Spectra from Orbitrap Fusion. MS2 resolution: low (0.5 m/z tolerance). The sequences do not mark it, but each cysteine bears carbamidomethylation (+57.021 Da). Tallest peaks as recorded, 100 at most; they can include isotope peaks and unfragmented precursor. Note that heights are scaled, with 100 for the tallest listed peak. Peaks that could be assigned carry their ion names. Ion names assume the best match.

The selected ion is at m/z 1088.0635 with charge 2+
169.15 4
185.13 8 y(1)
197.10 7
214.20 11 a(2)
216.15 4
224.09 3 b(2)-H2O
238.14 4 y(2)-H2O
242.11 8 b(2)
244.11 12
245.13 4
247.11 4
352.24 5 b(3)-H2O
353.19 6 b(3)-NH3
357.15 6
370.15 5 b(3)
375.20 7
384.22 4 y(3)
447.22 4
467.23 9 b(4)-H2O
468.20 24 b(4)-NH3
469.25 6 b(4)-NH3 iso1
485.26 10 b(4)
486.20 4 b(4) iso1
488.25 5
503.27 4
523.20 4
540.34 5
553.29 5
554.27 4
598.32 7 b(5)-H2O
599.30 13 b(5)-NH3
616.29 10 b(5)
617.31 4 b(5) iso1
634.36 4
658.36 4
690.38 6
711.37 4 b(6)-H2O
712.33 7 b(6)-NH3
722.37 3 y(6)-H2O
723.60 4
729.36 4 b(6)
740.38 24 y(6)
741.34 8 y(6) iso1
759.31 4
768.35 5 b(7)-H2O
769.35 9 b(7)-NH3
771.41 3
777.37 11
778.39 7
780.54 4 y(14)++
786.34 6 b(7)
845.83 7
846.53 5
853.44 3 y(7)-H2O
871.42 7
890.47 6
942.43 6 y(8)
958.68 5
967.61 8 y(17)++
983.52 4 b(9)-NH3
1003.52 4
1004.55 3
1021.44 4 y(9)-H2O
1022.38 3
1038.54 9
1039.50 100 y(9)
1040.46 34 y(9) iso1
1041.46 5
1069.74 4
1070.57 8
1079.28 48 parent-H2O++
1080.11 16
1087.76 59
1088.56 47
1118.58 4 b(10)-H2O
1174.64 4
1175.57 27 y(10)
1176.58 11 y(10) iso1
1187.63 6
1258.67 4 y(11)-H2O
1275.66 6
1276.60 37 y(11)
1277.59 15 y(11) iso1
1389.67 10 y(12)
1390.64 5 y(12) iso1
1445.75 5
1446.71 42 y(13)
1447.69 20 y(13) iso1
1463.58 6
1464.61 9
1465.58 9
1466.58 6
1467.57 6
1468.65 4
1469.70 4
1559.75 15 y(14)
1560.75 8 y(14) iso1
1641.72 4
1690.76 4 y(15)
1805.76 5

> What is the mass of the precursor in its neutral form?
Taking the proton mass 1.00728 off the m/z and then multiplying by 2 gives 2174.112 Da.

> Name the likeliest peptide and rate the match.
QIQDMLGLTK(+8)PAMPMQQAR(+10)
Confidence: near certain
Other candidates: nothing close

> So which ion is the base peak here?
It is y(9) at m/z 1039.50: the last 9 residues (PAMPMQQAR), charge 1+.

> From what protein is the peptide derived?
Protein transport protein Sec23B (SEC23B, Q15437), residues 199 to 217.